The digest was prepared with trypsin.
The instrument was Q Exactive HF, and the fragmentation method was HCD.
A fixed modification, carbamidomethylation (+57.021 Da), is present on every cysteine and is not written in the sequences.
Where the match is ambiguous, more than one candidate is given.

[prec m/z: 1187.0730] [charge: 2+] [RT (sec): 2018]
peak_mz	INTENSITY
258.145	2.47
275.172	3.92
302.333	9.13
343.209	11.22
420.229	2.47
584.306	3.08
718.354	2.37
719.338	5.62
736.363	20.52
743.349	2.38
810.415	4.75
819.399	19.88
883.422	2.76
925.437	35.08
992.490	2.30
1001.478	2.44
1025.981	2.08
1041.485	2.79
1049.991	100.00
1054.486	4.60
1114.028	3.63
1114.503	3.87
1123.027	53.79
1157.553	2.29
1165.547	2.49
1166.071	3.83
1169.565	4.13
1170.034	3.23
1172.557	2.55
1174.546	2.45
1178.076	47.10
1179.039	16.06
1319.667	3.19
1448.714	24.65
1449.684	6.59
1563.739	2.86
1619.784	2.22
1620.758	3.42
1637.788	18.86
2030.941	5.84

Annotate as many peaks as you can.
275.172 (y2 +QK); 736.363 (y6); 1319.667 (y11); 1448.714 (y12 +E); 1563.739 (y13 +D); 2030.941 (y18); 343.209 (b3 +VSR); 810.415 (b8); 925.437 (b9 +D); 1054.486 (b10 +E); 1637.788 (b15); 819.399 (b15++); 883.422 (b16++ +Q); 992.490 (b18++ +AF); 1049.991 (b19++ +D); 1114.028 (b20++ +Q); 258.145 (y2-NH3); 718.354 (y6-H2O); 719.338 (y6-NH3); 1619.784 (b15-H2O); 1620.758 (b15-NH3); 1041.485 (b19-NH3++); 1178.076 (precursor-H2O++)

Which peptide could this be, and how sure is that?
1. VSRPGSPEDEAQRLDQAFDQK [0.99]

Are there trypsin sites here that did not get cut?
Number missed: 1, directly after R13.

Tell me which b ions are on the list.
b3, b8, b9, b10, b15, b16, b18, b19 and b20.